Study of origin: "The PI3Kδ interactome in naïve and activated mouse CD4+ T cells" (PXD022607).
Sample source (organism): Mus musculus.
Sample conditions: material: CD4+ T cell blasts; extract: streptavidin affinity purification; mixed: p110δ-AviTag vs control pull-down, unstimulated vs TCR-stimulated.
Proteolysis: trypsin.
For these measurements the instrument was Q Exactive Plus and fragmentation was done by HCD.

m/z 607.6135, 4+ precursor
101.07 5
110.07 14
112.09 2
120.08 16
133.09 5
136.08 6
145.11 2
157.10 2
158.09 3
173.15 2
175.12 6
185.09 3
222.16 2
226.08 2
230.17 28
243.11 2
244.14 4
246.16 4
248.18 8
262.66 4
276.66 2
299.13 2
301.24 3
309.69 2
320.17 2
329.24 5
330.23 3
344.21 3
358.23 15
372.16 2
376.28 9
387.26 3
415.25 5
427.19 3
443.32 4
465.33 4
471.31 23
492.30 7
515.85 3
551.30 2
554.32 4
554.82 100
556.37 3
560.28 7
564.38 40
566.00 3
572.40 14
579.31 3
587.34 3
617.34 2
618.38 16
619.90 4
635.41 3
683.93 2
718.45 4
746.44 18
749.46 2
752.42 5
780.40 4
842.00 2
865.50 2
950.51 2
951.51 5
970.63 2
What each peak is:
376.28  y1
572.40  y3
465.33  y4²⁺
515.85  y5²⁺
564.38  y6²⁺
749.46  y9²⁺
358.23  b1
471.31  b2
618.38  b3
746.44  b4
619.90  y7-NH3²⁺
683.93  y8-NH3²⁺
330.23  a1
443.32  a2
718.45  a4
299.13  int PSN
427.19  int QPSN
556.37  int PTK(+229.16)
101.07  Q immonium
120.08  F immonium
230.17  whole tag
Proposed peptides:
  (+229.16)-QIFQPSNQQPTK(+229.16)PVK(+229.16): 99%
PTMs: a TMT 6/10/11-plex tag on the N-terminus, a TMT 6/10/11-plex tag on K12 and a TMT 6/10/11-plex tag on K15
Molecular formula: C102[13C]12H186N25[15N]3O29
Matched intensity: 46%
Bonds covered: 10 of 14
Neutral mass: 2426.425 Da
Order taken from the database: P5-S6, N7-Q9, P13-V14